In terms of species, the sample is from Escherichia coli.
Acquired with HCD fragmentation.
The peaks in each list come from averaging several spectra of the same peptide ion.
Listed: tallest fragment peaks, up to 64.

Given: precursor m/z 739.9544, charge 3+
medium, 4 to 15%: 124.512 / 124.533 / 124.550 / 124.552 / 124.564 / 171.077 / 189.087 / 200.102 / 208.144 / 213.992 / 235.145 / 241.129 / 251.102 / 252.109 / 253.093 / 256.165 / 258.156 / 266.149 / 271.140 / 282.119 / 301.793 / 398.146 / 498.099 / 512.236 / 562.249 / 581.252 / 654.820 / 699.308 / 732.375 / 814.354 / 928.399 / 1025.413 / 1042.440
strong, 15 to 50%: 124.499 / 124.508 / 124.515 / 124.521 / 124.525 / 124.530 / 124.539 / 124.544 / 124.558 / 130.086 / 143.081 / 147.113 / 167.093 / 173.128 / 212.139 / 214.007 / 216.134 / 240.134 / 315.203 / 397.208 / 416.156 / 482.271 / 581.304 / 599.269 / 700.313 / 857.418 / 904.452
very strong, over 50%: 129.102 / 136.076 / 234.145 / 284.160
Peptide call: KGNT(ph)SLY(ph)DHNNNTSDYSK [50%] or KGNTS(ph)LY(ph)DHNNNTSDYSK [35%] or KGNT(ph)S(ph)LYDHNNNTSDYSK [15%]
Too few site-determining ions to place the modification firmly.
Protein: Protease 7 (ompT, P09169)
Labelled peaks (best match):
Imm-Y 136.08
y1-H2O 129.10
y2 234.15
y1 147.11
y3 397.21
y1-NH3 130.09
y5 599.27
y6 700.31
y2-H2O 216.13
y4 512.24
y9 1042.44
y8 928.40
y7 814.35
y2 13C 235.15
y9-NH3 1025.41
y5-H2O 581.25